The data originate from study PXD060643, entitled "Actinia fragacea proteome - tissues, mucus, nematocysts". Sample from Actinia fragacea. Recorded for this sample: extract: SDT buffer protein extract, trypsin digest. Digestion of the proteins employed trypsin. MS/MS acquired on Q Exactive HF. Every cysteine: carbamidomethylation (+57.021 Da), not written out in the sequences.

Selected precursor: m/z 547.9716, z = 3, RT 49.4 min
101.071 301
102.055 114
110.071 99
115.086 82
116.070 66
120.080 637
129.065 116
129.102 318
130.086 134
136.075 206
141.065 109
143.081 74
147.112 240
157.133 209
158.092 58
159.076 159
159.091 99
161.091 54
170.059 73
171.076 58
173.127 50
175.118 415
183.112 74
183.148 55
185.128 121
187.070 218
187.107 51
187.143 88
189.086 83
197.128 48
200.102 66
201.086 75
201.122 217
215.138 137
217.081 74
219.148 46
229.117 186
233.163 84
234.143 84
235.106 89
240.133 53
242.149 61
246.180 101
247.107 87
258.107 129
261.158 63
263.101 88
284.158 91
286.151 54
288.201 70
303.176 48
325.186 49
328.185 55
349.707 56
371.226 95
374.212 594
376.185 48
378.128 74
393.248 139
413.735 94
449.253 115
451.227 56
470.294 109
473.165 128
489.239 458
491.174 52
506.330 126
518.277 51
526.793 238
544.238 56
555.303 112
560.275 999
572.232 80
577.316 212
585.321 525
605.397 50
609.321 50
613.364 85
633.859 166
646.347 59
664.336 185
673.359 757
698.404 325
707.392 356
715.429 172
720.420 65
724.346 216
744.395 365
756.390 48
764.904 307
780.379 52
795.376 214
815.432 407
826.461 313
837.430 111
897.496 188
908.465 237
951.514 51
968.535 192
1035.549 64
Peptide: IDFLTPGREPEVIR
Conf.: 0.99
Modifications: none | Chemical formula: C74H120N20O22 | Precursor error: +2.7 ppm | Cleavages seen: 9 of 13 | Specificity: one end was not made by the enzyme
Identified fragments: immonium E 102.055, immonium F 120.080, y1-NH3 158.092, y1 175.118, a2 201.122, b2 229.117, y2 288.201, b3 376.185, y9-NH3++ 518.277, y9++ 526.793, y10++ 577.316, y5 613.364, y11++ 633.859, y12++ 707.392, b7 744.395, y13-NH3++ 756.390, y13++ 764.904, y9-NH3 1035.549